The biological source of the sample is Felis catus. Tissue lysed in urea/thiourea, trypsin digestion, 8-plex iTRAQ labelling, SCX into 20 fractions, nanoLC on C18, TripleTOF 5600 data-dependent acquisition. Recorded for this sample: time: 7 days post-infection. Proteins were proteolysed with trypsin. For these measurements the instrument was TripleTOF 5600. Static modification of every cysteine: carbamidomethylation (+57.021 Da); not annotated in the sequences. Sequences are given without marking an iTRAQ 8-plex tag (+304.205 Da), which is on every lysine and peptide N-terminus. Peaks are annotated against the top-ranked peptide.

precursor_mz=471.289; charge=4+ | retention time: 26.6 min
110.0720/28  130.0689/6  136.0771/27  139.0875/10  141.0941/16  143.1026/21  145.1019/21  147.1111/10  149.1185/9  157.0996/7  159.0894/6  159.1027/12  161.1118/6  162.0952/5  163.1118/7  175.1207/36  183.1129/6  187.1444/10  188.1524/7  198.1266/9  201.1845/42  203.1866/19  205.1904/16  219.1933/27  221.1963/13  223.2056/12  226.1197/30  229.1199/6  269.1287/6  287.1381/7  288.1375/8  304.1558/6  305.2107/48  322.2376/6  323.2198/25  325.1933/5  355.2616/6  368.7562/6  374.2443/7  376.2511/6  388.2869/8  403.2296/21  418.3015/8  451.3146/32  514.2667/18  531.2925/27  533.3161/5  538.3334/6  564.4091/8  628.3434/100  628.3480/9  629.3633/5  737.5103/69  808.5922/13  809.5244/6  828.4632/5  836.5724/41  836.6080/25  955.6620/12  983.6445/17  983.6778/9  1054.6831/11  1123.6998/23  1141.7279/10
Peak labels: [(175.1207, "y1 +R"), (304.1558, "y2 +E"), (403.2296, "y3 +V"), (531.2925, "y4 +Q"), (628.3434, "y5 +P"), (828.4632, "y7 +SL"), (737.5103, "b1 +K"), (836.5724, "b2 +V"), (983.6445, "b3 +F"), (1054.6831, "b4 +A"), (1141.7279, "b5 +S"), (287.1381, "y2-NH3"), (514.2667, "y4-NH3"), (1123.6998, "b5-H2O"), (808.5922, "a2"), (955.6620, "a3"), (305.2107, "intact tag")]
Best candidate: KVFASLPQVER (confident)
Mods: only the fixed ones
Elemental formula: C72[13C]14H144N22[15N]2O22
Bond coverage: 10 of 10
Source protein: WD repeat domain 1 (WDR1, A0ABI7ZXA9)
Protein's organism: Felis catus
Order not fixed by the main ion series: none